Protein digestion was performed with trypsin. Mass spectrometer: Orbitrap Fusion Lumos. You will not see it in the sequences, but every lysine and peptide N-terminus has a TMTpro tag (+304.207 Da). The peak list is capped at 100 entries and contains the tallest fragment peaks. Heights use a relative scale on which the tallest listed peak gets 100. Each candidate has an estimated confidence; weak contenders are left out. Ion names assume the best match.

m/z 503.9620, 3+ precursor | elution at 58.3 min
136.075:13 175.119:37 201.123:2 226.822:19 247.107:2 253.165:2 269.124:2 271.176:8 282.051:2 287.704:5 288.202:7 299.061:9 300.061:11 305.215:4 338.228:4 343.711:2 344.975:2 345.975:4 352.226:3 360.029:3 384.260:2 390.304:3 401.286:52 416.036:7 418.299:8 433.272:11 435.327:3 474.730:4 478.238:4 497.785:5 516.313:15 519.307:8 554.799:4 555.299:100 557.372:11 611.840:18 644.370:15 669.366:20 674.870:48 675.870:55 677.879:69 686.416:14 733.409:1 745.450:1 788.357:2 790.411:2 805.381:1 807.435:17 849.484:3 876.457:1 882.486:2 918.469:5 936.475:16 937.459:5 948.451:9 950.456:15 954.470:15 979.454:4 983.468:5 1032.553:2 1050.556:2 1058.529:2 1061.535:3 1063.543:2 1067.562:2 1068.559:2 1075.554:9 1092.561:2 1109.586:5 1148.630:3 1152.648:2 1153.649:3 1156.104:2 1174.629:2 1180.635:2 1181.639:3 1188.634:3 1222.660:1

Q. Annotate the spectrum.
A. 175.12 (y1) | 288.20 (y2) | 401.29 (y3) | 516.31 (y4) | 644.37 (y5) | 807.44 (y6) | 936.48 (y7) | 418.30 (b1) | 287.70 (b2²⁺) | 352.23 (b3²⁺) | 497.79 (b5²⁺) | 1109.59 (b6) | 555.30 (b6²⁺) | 611.84 (b7²⁺) | 271.18 (y2-NH3) | 384.26 (y3-NH3) | 790.41 (y6-NH3) | 918.47 (y7-H2O) | 1075.55 (y8-NH3) | 557.37 (b2-NH3) | 686.42 (b3-NH3) | 343.71 (b3-NH3²⁺) | 849.48 (b4-NH3) | 390.30 (a1) | 136.08 (imm Y) | 305.22 (whole tag)

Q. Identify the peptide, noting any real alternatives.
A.
* LREYQDIIR [0.99]

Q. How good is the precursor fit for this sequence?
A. The calculated m/z comes out at 503.9618, for an error of +0.4 ppm.